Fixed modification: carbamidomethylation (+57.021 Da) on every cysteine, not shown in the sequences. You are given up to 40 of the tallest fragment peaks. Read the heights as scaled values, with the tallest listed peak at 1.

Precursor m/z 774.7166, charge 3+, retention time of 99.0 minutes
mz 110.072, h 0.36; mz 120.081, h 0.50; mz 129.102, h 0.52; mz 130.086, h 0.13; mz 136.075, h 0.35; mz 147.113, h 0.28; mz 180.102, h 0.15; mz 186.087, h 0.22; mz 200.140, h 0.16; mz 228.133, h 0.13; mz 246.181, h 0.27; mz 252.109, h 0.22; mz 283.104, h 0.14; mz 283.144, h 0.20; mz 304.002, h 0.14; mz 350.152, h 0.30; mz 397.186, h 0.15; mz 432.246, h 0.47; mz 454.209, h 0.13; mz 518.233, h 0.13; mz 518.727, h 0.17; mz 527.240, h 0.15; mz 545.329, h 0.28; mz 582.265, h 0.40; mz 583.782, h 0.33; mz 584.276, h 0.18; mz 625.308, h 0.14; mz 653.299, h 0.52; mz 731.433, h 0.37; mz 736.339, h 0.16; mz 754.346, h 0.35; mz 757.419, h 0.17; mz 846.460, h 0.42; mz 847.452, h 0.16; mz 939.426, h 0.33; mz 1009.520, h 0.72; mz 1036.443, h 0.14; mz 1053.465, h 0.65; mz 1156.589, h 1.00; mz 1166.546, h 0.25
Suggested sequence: HNTTQATGQNIFYDSVLGEVK
Chance of being right: 99%
Monoisotopic mass: 2321.1288 Da
Explained intensity: 88%
Cleavages seen: 15 of 20
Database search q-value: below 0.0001
Measured neutral mass: 2321.128 Da
Stretches of unproven order: H1-N2, G8-Q9, S15-V16, G18-E19
Peak assignments: imm. H (110.072); imm. F (120.081); y1-H2O (129.102); y1-NH3 (130.086); imm. Y (136.075); y1 (147.113); internal-GQ (186.087); internal-NI-CO (200.140); internal-NI (228.133); y2 (246.181); b2 (252.109); b8-H2O(2+) (397.186); y4 (432.246); b4 (454.209); b10-H2O(2+) (518.233); b10-NH3(2+) (518.727); b10(2+) (527.240); y5 (545.329); b5 (582.265); b11(2+) (583.782); a6 (625.308); b6 (653.299); y7 (731.433); b7-H2O (736.339); b7 (754.346); y8 (846.460); b9 (939.426); y9 (1009.520); b10-NH3 (1036.443); b10 (1053.465); y10 (1156.589); b11 (1166.546)

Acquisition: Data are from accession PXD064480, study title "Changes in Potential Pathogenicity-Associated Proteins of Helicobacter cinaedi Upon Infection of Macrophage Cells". Sampled organism(s): Helicobacter cinaedi CCUG 18818 = ATCC BAA-847. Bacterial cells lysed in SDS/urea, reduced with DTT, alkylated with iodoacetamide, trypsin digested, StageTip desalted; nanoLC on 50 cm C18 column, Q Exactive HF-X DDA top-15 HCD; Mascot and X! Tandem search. Experimental condition: strain: ATCC BAA-847. Proteins were subjected to digestion with trypsin.